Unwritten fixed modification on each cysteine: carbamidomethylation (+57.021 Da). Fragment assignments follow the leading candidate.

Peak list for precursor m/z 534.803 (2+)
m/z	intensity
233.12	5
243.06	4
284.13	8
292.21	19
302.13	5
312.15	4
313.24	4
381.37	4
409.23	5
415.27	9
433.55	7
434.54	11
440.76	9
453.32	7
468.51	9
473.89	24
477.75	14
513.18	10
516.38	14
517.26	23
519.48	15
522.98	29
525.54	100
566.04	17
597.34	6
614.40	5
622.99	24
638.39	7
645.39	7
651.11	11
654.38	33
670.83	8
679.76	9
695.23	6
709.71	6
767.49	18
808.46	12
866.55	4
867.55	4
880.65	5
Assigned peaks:
| m/z | ion |
|---|---|
| 284.13 | b3-H2O |
| 302.13 | b3 |
| 381.37 | y3 |
| 415.27 | b4 |
| 440.76 | y8^2 |
| 468.51 | y4 |
| 525.54 | parent-H2O^2 |
| 597.34 | y5 |
| 654.38 | y6 |
| 767.49 | y7 |
| 880.65 | y8 |
Best candidate: STIIGESISR[+6.0201]
Probability correct: 0.99
Modifications: a heavy SILAC label on R10
Explained intensity: 39%
Bond coverage: 6 of 9
Source protein: Arginine--tRNA ligase, cytoplasmic (RARS1, P54136)
Protein positions: 214-223
Organism: Homo sapiens
Measured neutral mass: 1067.591 Da
Stretches of unproven order: S1-T2, I8-R10

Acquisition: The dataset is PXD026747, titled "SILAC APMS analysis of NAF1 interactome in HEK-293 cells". Taxon: Homo sapiens. Recorded for this sample: strain: Flp-In T-REx 293; material: cells; time: 3 h induction. The digesting enzyme was trypsin. MS used: LTQ Orbitrap Elite. Fragment masses are of low resolution, good to about 0.5 m/z.